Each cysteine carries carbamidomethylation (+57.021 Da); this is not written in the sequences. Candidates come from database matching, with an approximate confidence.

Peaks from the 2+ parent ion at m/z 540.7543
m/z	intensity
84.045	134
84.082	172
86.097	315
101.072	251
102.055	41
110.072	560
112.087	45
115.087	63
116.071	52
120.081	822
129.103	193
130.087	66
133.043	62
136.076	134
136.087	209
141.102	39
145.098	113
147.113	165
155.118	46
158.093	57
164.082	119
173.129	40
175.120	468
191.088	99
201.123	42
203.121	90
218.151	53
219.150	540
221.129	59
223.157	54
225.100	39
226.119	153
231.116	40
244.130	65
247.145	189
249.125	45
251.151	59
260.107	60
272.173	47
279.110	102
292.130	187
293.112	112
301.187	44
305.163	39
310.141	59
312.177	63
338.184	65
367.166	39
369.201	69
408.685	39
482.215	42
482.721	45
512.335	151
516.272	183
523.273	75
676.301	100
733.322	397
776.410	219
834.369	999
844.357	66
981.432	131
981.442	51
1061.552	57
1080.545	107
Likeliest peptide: VFTGCFGHR 0.99
PTMs: only the fixed ones
Formula: C48H69N15O12S
Share of listed intensity explained: 54%
Bonds covered: 8 of 8
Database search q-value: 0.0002
Protein: 3-hydroxybutyryl-CoA dehydrogenase (mmgB2, A0ABY3YYY7)
Residues whose order the peaks leave open: none
Marked peaks: 834.369 (y7), 120.081 (F immonium), 110.072 (H immonium), 219.150 (a2), 175.120 (y1), 733.322 (y6), 247.145 (b2), 516.272 (y4), 981.432 (y8), 676.301 (y5), 369.201 (y3), 312.177 (y2), 133.043 (C(cam) immonium), 221.129 (FT-CO internal), 158.093 (y1-NH3), 112.087 (R-NH3 immonium), 482.721 (y8-H2O^2 isotope), 249.125 (FT internal), 482.215 (y8-H2O^2), 408.685 (y7-H2O^2), 367.166 (y6^2)

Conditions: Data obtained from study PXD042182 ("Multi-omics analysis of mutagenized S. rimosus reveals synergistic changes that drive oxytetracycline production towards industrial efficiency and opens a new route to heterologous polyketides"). Sample organism: Streptomyces rimosus subsp. rimosus. Sample conditions: material: cells. The peptides come from proteins digested with trypsin. Measured on Q Exactive HF. Processing: isotope clusters collapsed and converted to charge 1; other peaks left as measured.